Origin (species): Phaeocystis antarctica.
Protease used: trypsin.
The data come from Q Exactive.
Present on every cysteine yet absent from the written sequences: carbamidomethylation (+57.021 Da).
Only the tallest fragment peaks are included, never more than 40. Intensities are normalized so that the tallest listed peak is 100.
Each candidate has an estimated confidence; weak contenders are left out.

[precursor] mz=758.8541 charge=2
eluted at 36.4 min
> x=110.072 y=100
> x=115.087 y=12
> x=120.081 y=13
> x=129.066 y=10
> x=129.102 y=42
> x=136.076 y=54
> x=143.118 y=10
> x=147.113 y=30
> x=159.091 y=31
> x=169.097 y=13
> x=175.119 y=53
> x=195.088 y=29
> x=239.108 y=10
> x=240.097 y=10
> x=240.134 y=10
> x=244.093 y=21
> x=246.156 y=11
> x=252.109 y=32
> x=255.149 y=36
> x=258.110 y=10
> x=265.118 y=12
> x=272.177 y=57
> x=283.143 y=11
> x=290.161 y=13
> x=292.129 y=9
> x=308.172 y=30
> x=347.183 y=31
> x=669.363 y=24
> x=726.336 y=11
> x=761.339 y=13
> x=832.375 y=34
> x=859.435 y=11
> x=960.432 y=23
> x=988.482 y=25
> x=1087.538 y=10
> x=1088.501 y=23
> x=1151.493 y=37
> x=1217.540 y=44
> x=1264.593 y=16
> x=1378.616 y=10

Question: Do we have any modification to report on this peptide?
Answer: The answer is no.

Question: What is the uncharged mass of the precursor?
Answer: 1515.694 Da, found by subtracting 1.00728 from the m/z and multiplying the difference by 2.

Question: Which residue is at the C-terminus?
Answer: It is arginine (R).

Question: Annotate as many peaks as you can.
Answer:
272.177,a2
175.119,y1
1217.540,y10
832.375,y7
159.091,immonium W
960.432,y8
1088.501,y9
761.339,y6
246.156,y2

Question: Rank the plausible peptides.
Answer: WLEQQAEQEEAR
Match confidence: secure

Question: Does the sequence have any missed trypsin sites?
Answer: None.